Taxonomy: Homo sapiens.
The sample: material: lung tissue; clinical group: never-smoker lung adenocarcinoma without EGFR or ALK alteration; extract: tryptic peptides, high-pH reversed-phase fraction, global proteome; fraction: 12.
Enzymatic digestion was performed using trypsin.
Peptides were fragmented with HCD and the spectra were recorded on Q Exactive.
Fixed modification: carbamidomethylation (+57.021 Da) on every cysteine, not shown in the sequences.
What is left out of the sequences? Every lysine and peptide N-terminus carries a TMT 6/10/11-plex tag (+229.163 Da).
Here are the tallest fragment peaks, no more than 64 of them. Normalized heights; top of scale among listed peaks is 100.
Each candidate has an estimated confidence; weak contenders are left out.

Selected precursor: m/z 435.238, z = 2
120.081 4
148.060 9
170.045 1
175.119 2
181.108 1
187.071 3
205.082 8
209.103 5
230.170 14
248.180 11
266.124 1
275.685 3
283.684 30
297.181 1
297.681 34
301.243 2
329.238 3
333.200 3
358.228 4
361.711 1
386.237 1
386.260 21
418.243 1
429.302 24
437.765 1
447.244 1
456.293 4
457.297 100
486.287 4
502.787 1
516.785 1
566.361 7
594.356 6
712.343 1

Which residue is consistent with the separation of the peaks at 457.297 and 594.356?
A difference of 137.059 is observed; it matches histidine (H), residue mass 137.059.

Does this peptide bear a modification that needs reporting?
Nope.

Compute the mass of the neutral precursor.
M = (m/z − 1.00728) × 2 = 868.461 Da.

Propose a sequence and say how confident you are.
1. VGAHAGE, probability 0.98

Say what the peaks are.
148.060 -> y1 | 181.108 -> internal AH-CO | 187.071 -> y2-H2O | 205.082 -> y2 | 209.103 -> internal AH | 230.170 -> intact tag | 266.124 -> internal GAH | 297.681 -> b4++ | 301.243 -> a1 | 329.238 -> b1 | 333.200 -> b5++ | 361.711 -> b6++ | 386.260 -> b2 | 429.302 -> a3 | 457.297 -> b3 | 566.361 -> a4 | 594.356 -> b4